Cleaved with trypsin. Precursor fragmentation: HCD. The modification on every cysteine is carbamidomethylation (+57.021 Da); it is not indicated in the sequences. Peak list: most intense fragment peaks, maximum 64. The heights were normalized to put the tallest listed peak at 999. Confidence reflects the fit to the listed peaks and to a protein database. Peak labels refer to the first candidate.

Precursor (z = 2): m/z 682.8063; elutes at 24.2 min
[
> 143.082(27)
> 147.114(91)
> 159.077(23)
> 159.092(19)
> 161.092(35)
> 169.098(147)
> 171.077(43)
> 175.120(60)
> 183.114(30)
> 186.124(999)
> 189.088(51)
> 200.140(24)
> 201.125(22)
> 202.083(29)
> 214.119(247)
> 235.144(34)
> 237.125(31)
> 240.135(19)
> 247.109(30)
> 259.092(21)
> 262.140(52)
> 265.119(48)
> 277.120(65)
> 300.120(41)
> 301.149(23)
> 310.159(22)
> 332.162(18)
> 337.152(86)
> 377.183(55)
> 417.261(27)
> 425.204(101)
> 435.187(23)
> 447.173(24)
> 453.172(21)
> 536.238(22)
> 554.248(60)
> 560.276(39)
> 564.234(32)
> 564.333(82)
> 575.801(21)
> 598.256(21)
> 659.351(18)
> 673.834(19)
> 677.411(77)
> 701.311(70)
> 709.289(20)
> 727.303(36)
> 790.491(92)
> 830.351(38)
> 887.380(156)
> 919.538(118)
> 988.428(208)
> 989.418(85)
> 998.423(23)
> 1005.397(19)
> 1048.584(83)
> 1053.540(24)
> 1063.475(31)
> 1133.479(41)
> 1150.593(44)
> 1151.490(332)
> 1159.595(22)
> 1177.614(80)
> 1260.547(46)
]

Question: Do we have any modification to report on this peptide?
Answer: Negative.

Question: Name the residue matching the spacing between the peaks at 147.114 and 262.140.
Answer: The distance between the peaks is 115.026, which fits the residue mass of aspartate (D), 115.027.

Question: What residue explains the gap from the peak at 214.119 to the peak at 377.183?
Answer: The difference is 163.064, which corresponds to tyrosine (Y), residue mass 163.063.

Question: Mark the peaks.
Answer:
a2: 186.124
y9: 1151.490
b2: 214.119
y8: 988.428
y7: 887.380
y3: 425.204
y1: 147.114
y5: 701.311
int. EF: 277.120
y4: 554.248
b3: 377.183
y2: 262.140
int. YT: 265.119
y9-H2O: 1133.479
y6: 830.351
int. YT-CO: 237.125
int. YT-H2O: 247.109
y7-H2O²⁺: 435.187
int. TG: 159.077
y4-H2O: 536.238

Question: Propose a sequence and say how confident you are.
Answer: NVYTGEFEYDK
P(correct): 99%

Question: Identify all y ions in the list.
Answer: y1, y2, y3, y4, y5, y6, y7, y8 and y9.

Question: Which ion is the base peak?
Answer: Ion: a2. m/z: 186.124. Corresponds to the first 2 residues (NV), charge 1+, minus CO.

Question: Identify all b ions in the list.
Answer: b2 and b3.

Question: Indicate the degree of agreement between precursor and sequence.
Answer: The calculated m/z equals 682.8039; accordingly, the error equals +3.5 ppm.